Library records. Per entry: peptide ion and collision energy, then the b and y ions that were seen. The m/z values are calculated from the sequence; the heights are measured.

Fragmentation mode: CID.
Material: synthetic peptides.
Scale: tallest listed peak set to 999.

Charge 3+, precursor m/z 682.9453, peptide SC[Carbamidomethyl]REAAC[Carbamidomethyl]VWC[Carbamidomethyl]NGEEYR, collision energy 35
{298.637, 24} "y4(2+)"
{302.629, 36} "b5(2+)"
{338.182, 217} "y2"
{384.170, 48} "y6(2+)"
{404.171, 96} "b3"
{418.163, 120} "b7(2+)"
{464.185, 205} "y7(2+)"
{467.225, 626} "y3"
{533.214, 84} "b4"
{557.225, 770} "y8(2+)"
{560.737, 831} "b9(2+)"
{596.267, 156} "y4"
{604.251, 120} "b5"
{606.759, 301} "y9(2+)"
{640.752, 867} "b10(2+)"
{653.289, 433} "y5"
{675.288, 229} "b6"
{697.774, 96} "b11(2+)"
{722.293, 96} "y11(2+)"
{726.284, 205} "b12(2+)"
{757.811, 48} "y12(2+)"
{767.332, 686} "y6"
{790.806, 193} "b13(2+)"
{822.333, 72} "y13(2+)"
{835.319, 265} "b7"
{855.327, 205} "b14(2+)"
{900.383, 60} "y14(2+)"
{927.362, 999} "y7"
{934.387, 819} "b8"
{936.859, 265} "b15(2+)"
{980.398, 24} "y15(2+)"
{1113.442, 626} "y8"
{1120.466, 253} "b9"
{1212.510, 108} "y9"
{1280.497, 36} "b10"

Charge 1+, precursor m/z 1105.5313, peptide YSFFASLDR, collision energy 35
{398.171, 430} "b3"
{403.230, 300} "y3"
{490.262, 470} "y4"
{545.239, 190} "b4"
{561.299, 509} "y5"
{616.277, 230} "b5"
{703.309, 230} "b6"
{708.367, 579} "y6"
{816.393, 270} "b7"
{855.436, 999} "y7"
{931.420, 410} "b8"
{942.468, 440} "y8"

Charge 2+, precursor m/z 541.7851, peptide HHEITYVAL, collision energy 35
{203.139, 90} "y2"
{302.207, 20} "y3"
{391.185, 40} "b6(2+)"
{440.719, 509} "b7(2+)"
{465.271, 10} "y4"
{476.238, 999} "b8(2+)"
{517.252, 30} "b4"
{566.318, 10} "y5"
{618.299, 20} "b5"
{781.363, 80} "b6"
{880.431, 250} "b7"
{951.468, 50} "b8"

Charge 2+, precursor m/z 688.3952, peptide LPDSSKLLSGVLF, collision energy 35
{279.170, 280} "y2"
{314.669, 10} "b6(2+)"
{326.171, 50} "b3"
{371.211, 10} "b7(2+)"
{413.203, 40} "b4"
{427.753, 10} "b8(2+)"
{435.260, 30} "y4"
{471.269, 50} "b9(2+)"
{482.297, 30} "y9(2+)"
{499.779, 50} "b10(2+)"
{500.235, 70} "b5"
{522.292, 130} "y5"
{525.813, 20} "y10(2+)"
{549.314, 450} "b11(2+)"
{583.327, 170} "y11(2+)"
{605.856, 999} "b12(2+)"
{628.330, 180} "b6"
{631.853, 440} "y12(2+)"
{635.376, 160} "y6"
{741.414, 180} "b7"
{748.460, 60} "y7"
{854.498, 460} "b8"
{876.555, 70} "y8"
{941.530, 140} "b9"
{963.587, 60} "y9"
{998.552, 90} "b10"
{1050.619, 70} "y10"
{1097.620, 979} "b11"
{1165.646, 100} "y11"
{1210.704, 110} "b12"
{1262.699, 20} "y12"

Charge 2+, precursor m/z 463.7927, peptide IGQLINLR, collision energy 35
{171.113, 60} "b2"
{175.119, 60} "y1"
{258.169, 20} "y4(2+)"
{288.203, 130} "y2"
{299.171, 490} "b3"
{378.740, 480} "y6(2+)"
{402.246, 709} "y3"
{407.251, 40} "y7(2+)"
{412.255, 360} "b4"
{515.330, 999} "y4"
{525.340, 250} "b5"
{628.414, 829} "y5"
{639.382, 40} "b6"
{752.466, 30} "b7"
{756.473, 140} "y6"
{813.494, 330} "y7"

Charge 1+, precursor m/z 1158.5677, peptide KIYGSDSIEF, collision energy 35
{405.250, 70} "b3"
{462.271, 30} "b4"
{549.303, 80} "b5"
{664.330, 480} "b6"
{697.304, 10} "y6"
{751.362, 140} "b7"
{754.325, 30} "y7"
{864.446, 929} "b8"
{917.389, 240} "y8"
{993.489, 999} "b9"
{1030.473, 60} "y9"

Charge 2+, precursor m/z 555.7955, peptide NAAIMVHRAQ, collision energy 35
{186.087, 180} "b2"
{218.114, 80} "y2"
{257.124, 599} "b3"
{305.675, 30} "y5(2+)"
{369.192, 10} "b7(2+)"
{370.208, 220} "b4"
{371.195, 160} "y6(2+)"
{374.215, 280} "y3"
{427.737, 240} "y7(2+)"
{447.242, 230} "b8(2+)"
{463.255, 599} "y8(2+)"
{482.761, 649} "b9(2+)"
{498.774, 210} "y9(2+)"
{501.249, 160} "b5"
{511.274, 699} "y4"
{600.317, 120} "b6"
{610.342, 500} "y5"
{737.376, 190} "b7"
{741.382, 999} "y6"
{854.466, 430} "y7"
{893.477, 150} "b8"
{925.504, 120} "y8"
{964.515, 539} "b9"

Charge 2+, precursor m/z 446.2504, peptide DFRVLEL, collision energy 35
{132.102, 130} "y1"
{261.145, 210} "y2"
{263.103, 50} "b2"
{315.203, 10} "y5(2+)"
{316.182, 20} "b5(2+)"
{374.229, 60} "y3"
{380.703, 470} "b6(2+)"
{388.737, 10} "y6(2+)"
{419.204, 100} "b3"
{473.297, 60} "y4"
{518.272, 100} "b4"
{629.398, 150} "y5"
{631.356, 749} "b5"
{760.399, 999} "b6"

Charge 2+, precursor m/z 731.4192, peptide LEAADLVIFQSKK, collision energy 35
{243.134, 111} "b2"
{275.208, 19} "y2"
{314.171, 92} "b3"
{362.240, 111} "y3"
{385.208, 92} "b4"
{481.805, 185} "y8(2+)"
{490.298, 148} "y4"
{500.235, 166} "b5"
{539.319, 74} "y9(2+)"
{574.837, 259} "y10(2+)"
{610.356, 999} "y11(2+)"
{613.319, 278} "b6"
{637.367, 629} "y5"
{658.366, 148} "b12(2+)"
{674.877, 574} "y12(2+)"
{712.388, 314} "b7"
{750.451, 777} "y6"
{825.472, 185} "b8"
{849.519, 759} "y7"
{962.603, 537} "y8"
{972.540, 92} "b9"
{1077.630, 462} "y9"
{1100.599, 55} "b10"
{1148.667, 166} "y10"
{1187.631, 37} "b11"
{1219.704, 333} "y11"
{1315.726, 130} "b12"
{1348.747, 19} "y12"

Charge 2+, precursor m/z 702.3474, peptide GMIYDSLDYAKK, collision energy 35
{275.208, 39} "y2"
{302.153, 255} "b3"
{346.245, 78} "y3"
{412.729, 78} "y7(2+)"
{465.217, 59} "b4"
{470.243, 98} "y8(2+)"
{509.308, 490} "y4"
{551.774, 666} "y9(2+)"
{580.244, 137} "b5"
{608.316, 920} "y10(2+)"
{624.335, 274} "y5"
{629.295, 157} "b11(2+)"
{667.276, 294} "b6"
{673.837, 881} "y11(2+)"
{737.419, 137} "y6"
{780.360, 98} "b7"
{824.451, 627} "y7"
{895.387, 176} "b8"
{939.478, 764} "y8"
{1102.542, 999} "y9"
{1129.487, 78} "b10"
{1215.626, 176} "y10"
{1257.582, 78} "b11"

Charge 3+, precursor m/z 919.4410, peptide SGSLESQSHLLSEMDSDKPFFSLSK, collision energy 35
{347.229, 20} "y3"
{364.703, 10} "y6(2+)"
{434.261, 40} "y4"
{457.204, 20} "b9(2+)"
{474.219, 30} "b5"
{477.276, 140} "y8(2+)"
{561.251, 30} "b6"
{570.288, 10} "b11(2+)"
{578.306, 160} "y10(2+)"
{581.329, 60} "y5"
{613.804, 20} "b12(2+)"
{635.819, 30} "y11(2+)"
{689.310, 30} "b7"
{701.340, 150} "y12(2+)"
{728.398, 20} "y6"
{743.846, 10} "b14(2+)"
{765.861, 30} "y13(2+)"
{776.342, 30} "b8"
{801.359, 20} "b15(2+)"
{809.377, 180} "y14(2+)"
{825.451, 669} "y7"
{844.875, 30} "b16(2+)"
{865.919, 360} "y15(2+)"
{902.389, 80} "b17(2+)"
{913.401, 10} "b9"
{922.461, 20} "y16(2+)"
{953.545, 160} "y8"
{966.436, 20} "b18(2+)"
{990.990, 240} "y17(2+)"
{1026.485, 160} "b10"
{1034.506, 450} "y18(2+)"
{1068.572, 50} "y9"
{1088.497, 30} "b20(2+)"
{1098.536, 200} "y19(2+)"
{1139.569, 190} "b11"
{1142.052, 999} "y20(2+)"
{1155.604, 150} "y10"
{1162.031, 20} "b21(2+)"
{1205.547, 50} "b22(2+)"
{1206.573, 470} "y21(2+)"
{1226.601, 50} "b12"
{1262.089, 60} "b23(2+)"
{1263.115, 110} "y22(2+)"
{1270.631, 100} "y11"
{1305.605, 90} "b24(2+)"
{1306.631, 80} "y23(2+)"
{1355.644, 120} "b13"
{1401.672, 60} "y12"
{1486.684, 50} "b14"
{1530.714, 20} "y13"
{1601.711, 90} "b15"
{1617.746, 40} "y14"
{1688.743, 10} "b16"
{1730.831, 30} "y15"
{1803.770, 90} "b17"

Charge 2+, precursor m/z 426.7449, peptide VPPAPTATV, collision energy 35
{197.128, 90} "b2"
{219.134, 210} "y2"
{290.171, 30} "y3"
{294.181, 20} "b3"
{365.218, 559} "b4"
{391.219, 50} "y4"
{462.271, 20} "b5"
{488.271, 699} "y5"
{563.319, 60} "b6"
{634.356, 420} "b7"
{656.361, 60} "y7"
{735.404, 999} "b8"
{753.414, 20} "y8"

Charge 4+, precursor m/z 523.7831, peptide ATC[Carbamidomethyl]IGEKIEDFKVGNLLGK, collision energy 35
{173.092, 20} "b2"
{333.123, 20} "b3"
{350.721, 10} "y7(2+)"
{444.922, 20} "y12(3+)"
{446.207, 10} "b4"
{487.621, 10} "y13(3+)"
{488.303, 280} "y9(2+)"
{501.750, 20} "b9(2+)"
{545.816, 40} "y10(2+)"
{559.263, 80} "b10(2+)"
{587.337, 200} "y16(3+)"
{601.367, 30} "y6"
{610.338, 40} "y11(2+)"
{640.680, 999} "y17(3+)"
{666.880, 20} "y12(2+)"
{674.363, 110} "y18(3+)"
{700.435, 30} "y7"
{823.959, 10} "y15(2+)"
{944.995, 10} "b17(2+)"